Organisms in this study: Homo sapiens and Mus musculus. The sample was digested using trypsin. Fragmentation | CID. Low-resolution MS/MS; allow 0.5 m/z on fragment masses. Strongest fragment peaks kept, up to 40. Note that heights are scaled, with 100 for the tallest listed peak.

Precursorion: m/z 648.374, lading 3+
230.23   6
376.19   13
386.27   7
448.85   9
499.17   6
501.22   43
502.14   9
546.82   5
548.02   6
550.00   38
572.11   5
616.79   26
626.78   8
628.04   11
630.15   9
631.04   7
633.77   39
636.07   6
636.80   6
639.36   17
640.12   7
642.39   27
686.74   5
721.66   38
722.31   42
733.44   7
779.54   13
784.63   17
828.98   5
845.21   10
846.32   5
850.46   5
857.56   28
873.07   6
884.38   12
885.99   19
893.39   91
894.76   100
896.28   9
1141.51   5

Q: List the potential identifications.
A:
1) [TMT6plex]-GVDASGETTYK[TMT6plex]K[TMT6plex] [99%]

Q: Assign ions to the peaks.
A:
* 501.22 = b3
* 722.31 = y9 2+
* 633.77 = y7-H2O 2+
* 550.00 = y5 2+
* 642.39 = precursor-H2O 3+
* 784.63 = b11 2+
* 779.54 = y10 2+
* 376.19 = y1
* 845.21 = b7
* 896.28 = y3
* 448.85 = y3 2+
* 502.14 = b3 13C
* 386.27 = b2
* 733.44 = y2
* 499.17 = y4 2+
* 846.32 = b7 13C
* 572.11 = b4
* 686.74 = y8 2+
* 828.98 = y11 2+

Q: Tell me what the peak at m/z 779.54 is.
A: The peak at m/z 779.54 is the ion y10 2+, which here means the last 10 residues (DASGETTYKK), charge 2+.